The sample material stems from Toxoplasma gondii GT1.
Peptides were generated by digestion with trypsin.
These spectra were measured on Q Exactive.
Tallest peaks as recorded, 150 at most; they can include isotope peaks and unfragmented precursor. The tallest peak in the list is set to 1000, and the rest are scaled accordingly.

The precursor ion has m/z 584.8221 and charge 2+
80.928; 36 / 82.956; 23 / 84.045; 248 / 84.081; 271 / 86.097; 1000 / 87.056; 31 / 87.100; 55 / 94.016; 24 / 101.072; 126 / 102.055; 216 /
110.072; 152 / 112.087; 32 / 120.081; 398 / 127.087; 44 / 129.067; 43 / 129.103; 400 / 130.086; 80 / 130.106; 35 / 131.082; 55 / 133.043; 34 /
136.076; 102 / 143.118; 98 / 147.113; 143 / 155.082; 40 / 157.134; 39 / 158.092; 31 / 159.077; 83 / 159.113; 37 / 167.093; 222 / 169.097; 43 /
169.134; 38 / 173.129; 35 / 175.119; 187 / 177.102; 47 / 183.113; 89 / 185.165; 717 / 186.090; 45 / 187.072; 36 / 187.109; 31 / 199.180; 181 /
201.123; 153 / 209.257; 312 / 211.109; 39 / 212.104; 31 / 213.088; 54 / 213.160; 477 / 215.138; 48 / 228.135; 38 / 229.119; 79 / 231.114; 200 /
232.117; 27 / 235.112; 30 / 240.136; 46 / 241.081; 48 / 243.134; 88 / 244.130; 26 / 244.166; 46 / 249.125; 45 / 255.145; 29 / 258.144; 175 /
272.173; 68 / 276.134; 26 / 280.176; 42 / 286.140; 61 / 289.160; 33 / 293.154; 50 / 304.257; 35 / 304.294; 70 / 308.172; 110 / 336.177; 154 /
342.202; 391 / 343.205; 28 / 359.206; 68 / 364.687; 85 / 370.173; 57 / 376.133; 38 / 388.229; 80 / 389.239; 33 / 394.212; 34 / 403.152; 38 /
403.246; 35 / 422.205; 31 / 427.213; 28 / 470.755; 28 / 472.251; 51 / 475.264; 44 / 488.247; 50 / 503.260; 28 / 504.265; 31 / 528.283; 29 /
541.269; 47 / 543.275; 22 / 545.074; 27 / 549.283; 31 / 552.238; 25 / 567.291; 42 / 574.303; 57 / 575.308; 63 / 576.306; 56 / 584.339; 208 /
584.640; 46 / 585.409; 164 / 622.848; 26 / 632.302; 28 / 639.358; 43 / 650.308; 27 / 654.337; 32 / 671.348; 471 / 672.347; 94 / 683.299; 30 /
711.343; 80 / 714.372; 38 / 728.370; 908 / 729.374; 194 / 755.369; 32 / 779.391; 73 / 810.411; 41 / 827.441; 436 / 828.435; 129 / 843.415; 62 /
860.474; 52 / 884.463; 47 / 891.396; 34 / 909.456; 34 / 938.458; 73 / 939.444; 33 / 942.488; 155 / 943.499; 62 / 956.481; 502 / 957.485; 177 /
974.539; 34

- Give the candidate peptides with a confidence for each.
  VIEVGPGEVNR - near certain, 99%

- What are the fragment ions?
  y(1): 175.119
y(2): 289.160
y(3): 388.229
y(6): 671.348
y(6) 2+: 336.177
y(7): 728.370
y(7) 2+: 364.687
y(8): 827.441
y(9): 956.481
b(2): 213.160
b(3): 342.202
y(1)-NH3: 158.092
y(7)-NH3: 711.343
y(8)-NH3: 810.411
y(9)-NH3: 939.444
a(2): 185.165
internal-GP-CO: 127.087
internal-GP: 155.082
internal-GE-CO: 159.077
internal-GE: 187.072
internal-EV-CO: 201.123
internal-EV-H2O: 211.109
internal-GPG: 212.104
internal-IE-CO: 215.138
internal-EV: 229.119
internal-IE: 243.134
internal-EVG: 286.140
immonium E-H2O: 84.045
immonium L/I: 86.097
immonium N: 87.056
immonium E: 102.055
immonium R-NH3: 112.087
immonium L/I isotope: 87.100
b(3) isotope: 343.205
y(6) isotope: 672.347
y(7) isotope: 729.374
y(9) isotope: 957.485

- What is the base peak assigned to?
  mz=86.097; ion=immonium L/I; description=the immonium ion of leucine or isoleucine